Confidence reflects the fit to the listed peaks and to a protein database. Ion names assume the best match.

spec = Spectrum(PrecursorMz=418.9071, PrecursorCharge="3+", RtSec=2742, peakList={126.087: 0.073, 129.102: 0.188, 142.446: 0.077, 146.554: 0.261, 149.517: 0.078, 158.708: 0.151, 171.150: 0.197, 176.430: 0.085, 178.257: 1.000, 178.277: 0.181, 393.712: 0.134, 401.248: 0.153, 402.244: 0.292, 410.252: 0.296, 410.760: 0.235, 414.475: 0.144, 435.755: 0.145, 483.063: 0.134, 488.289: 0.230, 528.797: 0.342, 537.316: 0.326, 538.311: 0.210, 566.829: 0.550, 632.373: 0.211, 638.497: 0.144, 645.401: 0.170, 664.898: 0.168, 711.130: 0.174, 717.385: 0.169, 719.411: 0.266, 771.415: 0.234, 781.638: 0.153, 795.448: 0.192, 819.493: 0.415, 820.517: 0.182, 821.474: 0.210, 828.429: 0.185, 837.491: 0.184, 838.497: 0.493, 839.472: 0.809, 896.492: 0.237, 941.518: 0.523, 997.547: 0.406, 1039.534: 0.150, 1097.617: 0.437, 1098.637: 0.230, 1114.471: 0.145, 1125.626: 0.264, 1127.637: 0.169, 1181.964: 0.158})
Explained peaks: 632.373 [z_5] | 719.411 [z_6 +S] | 538.311 [z_9^2+ +TVR] | 537.316 [c_4] | 771.415 [c_6 +SF] | 828.429 [c_7 +G] | 941.518 [c_8 +I] | 1097.617 [c_9 +R]
Proposed sequence: YTVRSFGIRR
Conf.: 99%
Formula: C56H91N19O14
Calculated mass: 1253.6993 Da
Precursor mass error: +0.1 ppm
Explained intensity: 19%
Backbone bonds with an ion: 7 of 9

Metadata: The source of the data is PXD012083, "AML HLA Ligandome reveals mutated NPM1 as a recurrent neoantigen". Biological source: Homo sapiens. Recorded for this sample: clinical group: acute myeloid leukemia; extract: HLA-bound peptides (immunoprecipitation). There was no protease digestion in this experiment. MS/MS fragmentation: EThcD.